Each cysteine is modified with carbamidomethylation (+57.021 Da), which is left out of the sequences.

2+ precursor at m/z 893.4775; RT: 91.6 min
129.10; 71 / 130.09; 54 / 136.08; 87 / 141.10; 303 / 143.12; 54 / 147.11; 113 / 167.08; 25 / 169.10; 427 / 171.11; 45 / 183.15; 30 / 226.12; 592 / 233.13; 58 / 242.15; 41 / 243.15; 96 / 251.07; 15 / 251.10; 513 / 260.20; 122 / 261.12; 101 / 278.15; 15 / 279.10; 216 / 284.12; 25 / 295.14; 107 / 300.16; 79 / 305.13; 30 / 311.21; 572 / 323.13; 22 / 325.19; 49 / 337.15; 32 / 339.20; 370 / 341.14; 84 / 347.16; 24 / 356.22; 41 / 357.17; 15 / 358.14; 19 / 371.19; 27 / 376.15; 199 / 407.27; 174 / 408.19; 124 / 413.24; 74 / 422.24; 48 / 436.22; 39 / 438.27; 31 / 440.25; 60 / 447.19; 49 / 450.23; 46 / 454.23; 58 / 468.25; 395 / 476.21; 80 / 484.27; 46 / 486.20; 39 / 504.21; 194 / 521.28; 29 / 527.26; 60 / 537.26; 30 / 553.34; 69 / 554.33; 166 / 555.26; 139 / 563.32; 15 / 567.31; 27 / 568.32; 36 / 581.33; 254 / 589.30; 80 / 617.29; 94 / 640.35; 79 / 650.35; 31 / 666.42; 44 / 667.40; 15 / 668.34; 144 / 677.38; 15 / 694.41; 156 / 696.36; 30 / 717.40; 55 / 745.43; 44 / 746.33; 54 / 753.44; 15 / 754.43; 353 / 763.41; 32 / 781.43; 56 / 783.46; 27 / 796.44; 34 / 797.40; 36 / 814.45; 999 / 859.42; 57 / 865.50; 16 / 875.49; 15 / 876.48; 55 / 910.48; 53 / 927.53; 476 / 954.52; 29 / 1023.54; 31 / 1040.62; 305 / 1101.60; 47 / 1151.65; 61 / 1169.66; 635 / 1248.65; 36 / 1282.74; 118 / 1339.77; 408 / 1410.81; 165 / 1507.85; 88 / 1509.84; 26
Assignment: DYPAGIEILPYFFLK
Posterior probability: 99%
Alternative assignments: none
Mods: none; Calculated mass: 1784.9389 Da; Error: +0.9 ppm; Intensity explained: 78%; Backbone bonds with an ion: 13 of 14; Protein match: Glycoside hydrolase family 31 (PSYICH_LOCUS4516, A0A9P0CPN3); Position in protein: 621-635; Protein's organism: Psylliodes chrysocephalus; Precursor neutral mass: 1784.940 Da; Residues whose order the peaks leave open: D1-Y2
Fragment matches:
814.45,y6
1169.66,y9
226.12,internal PAG
251.10,a2
927.53,y7
169.10,internal PA
1339.77,y11
468.25,internal PAGIE
339.20,internal PAGI
754.43,y13^2
1040.62,y8
141.10,internal PA-28
581.33,internal PAGIEI
279.10,b2
376.15,b3
504.21,b5
407.27,y3
554.33,y4
1410.81,y12
668.34,internal PYFFL
555.26,internal PYFF
408.19,internal PYF
260.20,y2
1282.74,y10
147.11,y1
261.12,internal YP
617.29,b6
1507.85,y13
136.08,imm Y
476.21,a5
589.30,a6
300.16,internal GIE
413.24,internal GIEI
129.10,y1-18
1151.65,y9-18
233.13,internal YP-28
859.42,b8
717.40,y5
143.12,internal GI-28
130.09,y1-17
746.33,b7
447.19,b4
171.11,internal GI
745.43,y13-18^2
242.15,internal AGI
356.22,internal IEI
486.20,b5-18
521.28,internal LPYF
371.19,internal AGIE

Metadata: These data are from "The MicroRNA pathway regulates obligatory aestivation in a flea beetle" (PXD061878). Species sampled: Psylliodes chrysocephalus. Conditions of this sample: material: whole body, adult females (pool of 4). The digesting enzyme was trypsin. Spectra were recorded on Q Exactive using HCD fragmentation.